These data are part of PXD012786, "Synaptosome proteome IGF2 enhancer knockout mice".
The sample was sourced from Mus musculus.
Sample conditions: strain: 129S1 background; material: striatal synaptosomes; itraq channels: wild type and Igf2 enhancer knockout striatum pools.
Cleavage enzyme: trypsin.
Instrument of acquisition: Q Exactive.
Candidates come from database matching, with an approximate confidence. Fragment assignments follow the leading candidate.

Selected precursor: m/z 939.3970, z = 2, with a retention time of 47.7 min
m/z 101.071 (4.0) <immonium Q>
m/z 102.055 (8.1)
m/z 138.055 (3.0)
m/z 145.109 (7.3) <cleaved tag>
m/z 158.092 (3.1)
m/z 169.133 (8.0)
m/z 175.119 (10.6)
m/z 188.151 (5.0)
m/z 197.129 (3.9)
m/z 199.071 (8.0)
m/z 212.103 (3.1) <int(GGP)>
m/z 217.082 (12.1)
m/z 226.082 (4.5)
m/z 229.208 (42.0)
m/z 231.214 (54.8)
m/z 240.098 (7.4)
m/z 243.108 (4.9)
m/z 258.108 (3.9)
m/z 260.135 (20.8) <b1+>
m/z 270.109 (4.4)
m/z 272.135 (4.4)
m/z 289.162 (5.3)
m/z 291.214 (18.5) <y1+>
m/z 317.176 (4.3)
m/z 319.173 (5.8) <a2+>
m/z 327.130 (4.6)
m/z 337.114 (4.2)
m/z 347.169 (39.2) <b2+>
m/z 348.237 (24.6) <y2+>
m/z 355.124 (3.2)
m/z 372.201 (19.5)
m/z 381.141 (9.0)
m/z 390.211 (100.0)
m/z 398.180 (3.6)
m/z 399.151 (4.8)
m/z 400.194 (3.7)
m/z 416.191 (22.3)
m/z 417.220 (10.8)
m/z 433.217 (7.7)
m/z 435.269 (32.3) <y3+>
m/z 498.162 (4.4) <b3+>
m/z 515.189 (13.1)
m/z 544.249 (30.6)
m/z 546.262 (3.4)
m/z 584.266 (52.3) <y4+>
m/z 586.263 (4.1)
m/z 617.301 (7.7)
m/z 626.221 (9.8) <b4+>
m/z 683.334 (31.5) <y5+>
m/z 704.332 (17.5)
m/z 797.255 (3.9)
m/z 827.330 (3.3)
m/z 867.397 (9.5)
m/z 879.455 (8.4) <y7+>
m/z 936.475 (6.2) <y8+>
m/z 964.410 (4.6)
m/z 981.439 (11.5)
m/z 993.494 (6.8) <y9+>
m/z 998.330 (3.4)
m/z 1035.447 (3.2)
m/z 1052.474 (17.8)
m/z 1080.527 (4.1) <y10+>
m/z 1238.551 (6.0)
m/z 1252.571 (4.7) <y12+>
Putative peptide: (itraq4)-DSC(triox)QGDSGGPVVC(mmts)SGK(itraq4)
Assignment confidence: probable, 90%
PTMs: an iTRAQ 4-plex tag on the N-terminus, trioxidation on C3, methylthio (MMTS) blocking on C13 and an iTRAQ 4-plex tag on K16
Calculated mass: 1876.7845 Da
Precursor error: -2.7 ppm
Protein match: Serine protease 1 (PRSS1, P00760)
Position in protein: 194-209
Protein's organism: Bos taurus
Neutral mass: 1876.779 Da
Stretches of unproven order: G5-D6, P10-V11